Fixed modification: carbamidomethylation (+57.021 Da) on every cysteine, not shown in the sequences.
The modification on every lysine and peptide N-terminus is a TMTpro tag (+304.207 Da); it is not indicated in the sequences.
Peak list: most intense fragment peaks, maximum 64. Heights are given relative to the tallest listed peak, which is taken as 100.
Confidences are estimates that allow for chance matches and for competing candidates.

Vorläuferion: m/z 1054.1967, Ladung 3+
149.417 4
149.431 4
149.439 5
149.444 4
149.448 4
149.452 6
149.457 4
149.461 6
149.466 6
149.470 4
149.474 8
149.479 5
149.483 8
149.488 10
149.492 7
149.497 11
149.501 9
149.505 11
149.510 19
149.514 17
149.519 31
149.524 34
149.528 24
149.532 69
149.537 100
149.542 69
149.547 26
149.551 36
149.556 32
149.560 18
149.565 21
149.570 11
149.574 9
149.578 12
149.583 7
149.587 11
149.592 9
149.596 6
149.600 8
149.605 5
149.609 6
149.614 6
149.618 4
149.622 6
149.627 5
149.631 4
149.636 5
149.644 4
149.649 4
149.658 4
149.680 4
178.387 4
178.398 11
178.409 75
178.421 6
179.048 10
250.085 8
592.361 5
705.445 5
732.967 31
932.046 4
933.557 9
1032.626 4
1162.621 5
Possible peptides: {"SSILLDVKPWDDETDM[Oxidation]AQLEAC": "65%"}
Ions assigned: 179.048 y(1)+ +C | 250.085 y(2)+ +A | 592.361 b(3)+ +SSI | 705.445 b(4)+ +L | 933.557 b(6)+ +LD | 1032.626 b(7)+ +V | 732.967 b(8)++ +K | 932.046 b(11)++ +PWD

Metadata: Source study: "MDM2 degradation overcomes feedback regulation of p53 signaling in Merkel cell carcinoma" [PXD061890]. Sample: Homo sapiens. The enzyme used for digestion was trypsin. Precursors were fragmented using HCD; instrument: Orbitrap Fusion Lumos.